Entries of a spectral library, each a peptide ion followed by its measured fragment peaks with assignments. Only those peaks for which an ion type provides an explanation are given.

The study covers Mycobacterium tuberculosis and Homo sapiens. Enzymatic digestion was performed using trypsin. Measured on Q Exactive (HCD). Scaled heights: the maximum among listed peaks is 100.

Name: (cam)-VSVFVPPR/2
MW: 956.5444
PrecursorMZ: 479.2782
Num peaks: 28
112.087 4 imm R-NH3
120.081 56 imm F
129.102 100 a1
157.108 1 y1-H2O
158.092 3 y1-NH3
159.112 3 internal SV-CO
175.119 22 y1
187.107 1 internal SV
195.112 1 internal PP
197.129 1 internal VP
216.133 6 a2
219.148 5 internal VF-CO
226.118 33 b2-H2O
244.128 7 b2
247.143 4 internal VF
255.144 7 y2-NH3
272.171 27 y2
325.186 11 b3-H2O
334.175 3 internal SVF
351.211 3 y3-H2O
352.197 30 y3-NH3
369.223 26 y3
451.264 1 y4-NH3
468.290 13 y4
615.359 29 y5
714.427 25 y6
783.438 1 b7
801.458 28 y7
Probability: 0.90

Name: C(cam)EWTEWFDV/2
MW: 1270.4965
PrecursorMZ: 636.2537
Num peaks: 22
102.055 4 imm E
118.086 19 y1
120.080 100 imm F
133.043 5 a1
159.091 49 imm W
215.101 4 y2-H2O
233.112 31 y2
235.107 8 internal FD-CO
262.085 11 a2
263.102 14 internal FD
270.122 3 internal WT-H2O
288.133 4 internal WT
290.079 24 b2
316.128 3 internal EW
399.165 4 internal EWT-H2O
417.174 7 internal EWT
476.157 18 b3
559.189 9 b4-H2O
577.199 4 b4
688.238 4 b5-H2O
706.247 3 b5
892.318 3 b6
Probability: 0.99

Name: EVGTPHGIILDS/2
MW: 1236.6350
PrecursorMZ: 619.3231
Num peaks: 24
102.055 13 a1
106.050 36 y1
110.071 22 imm H
131.081 16 internal GT-CO
159.076 9 internal GT
201.123 100 a2
203.066 49 y2-H2O
207.124 11 internal PH-CO
211.107 16 b2-H2O
221.076 40 y2
229.117 36 b2
235.118 31 internal PH
292.139 14 internal PHG
369.177 12 b4-H2O
405.223 20 internal PHGI
518.308 16 internal PHGII
603.287 15 b6-H2O
631.391 9 internal PHGIIL
660.307 37 b7-H2O
678.315 10 b7
773.391 62 b8-H2O
791.402 17 b8
886.475 43 b9-H2O
904.485 23 b9
Probability: 0.99